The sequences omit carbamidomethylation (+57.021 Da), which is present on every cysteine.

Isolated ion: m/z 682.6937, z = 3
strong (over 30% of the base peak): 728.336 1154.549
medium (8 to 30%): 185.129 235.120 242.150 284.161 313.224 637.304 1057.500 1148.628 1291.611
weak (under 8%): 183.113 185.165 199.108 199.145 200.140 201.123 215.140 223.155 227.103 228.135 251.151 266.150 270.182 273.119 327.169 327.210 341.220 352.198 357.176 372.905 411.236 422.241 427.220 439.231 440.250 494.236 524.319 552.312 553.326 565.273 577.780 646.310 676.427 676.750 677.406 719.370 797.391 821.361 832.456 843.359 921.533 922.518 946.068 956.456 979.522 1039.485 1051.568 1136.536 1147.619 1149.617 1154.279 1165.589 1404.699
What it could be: {"LAGVISTIHPTLDYAGFDR": 0.99}
Modified residues: none
Precursor error: +0.5 ppm
Intensity explained: 72%
Cleavages seen: 12 of 18
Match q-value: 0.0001
Stretches of unproven order: L1-A2, I5-T7, G16-R19
Peaks accounted for:
mz,ion
1154.549,y10
728.336,y6
242.150,b3
185.129,b2
1291.611,y11
313.224,a4
235.120,internal HP
1057.500,y9
637.304,y11-H2O^2
1136.536,y10-H2O
228.135,internal AGV
843.359,y7
439.231,internal STIH
646.310,y11^2
199.108,internal PT
956.456,y8
565.273,y5
1039.485,y9-H2O
427.220,internal PTLD
251.151,internal IH
341.220,b4
494.236,y4
201.123,internal IS
1404.699,y12
215.140,internal TI
223.155,internal IH-CO
352.198,internal TIH
273.119,y2-NH3
183.113,internal IS-H2O
577.780,y10^2
Further peaks fit a co-eluting peptide: VVADFLSSVGVDR, 2+, precursor 682.37. Ions: b2 199.145, b3 270.182, y7 719.370, y8 832.456, y9 979.522, y11 1165.589

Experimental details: Sample conditions: organism: Escherichia coli prey with Bdellovibrio bacteriovorus predator; strain: B. bacteriovorus HD100 Δbd0875 on E. coli S17-1; material: empty bdelloplasts enriched by Percoll gradient; genotype: predator deletion of bd0875 (MIDAS adhesin). Cleavage enzyme: trypsin. Data were collected with HCD fragmentation on Q Exactive.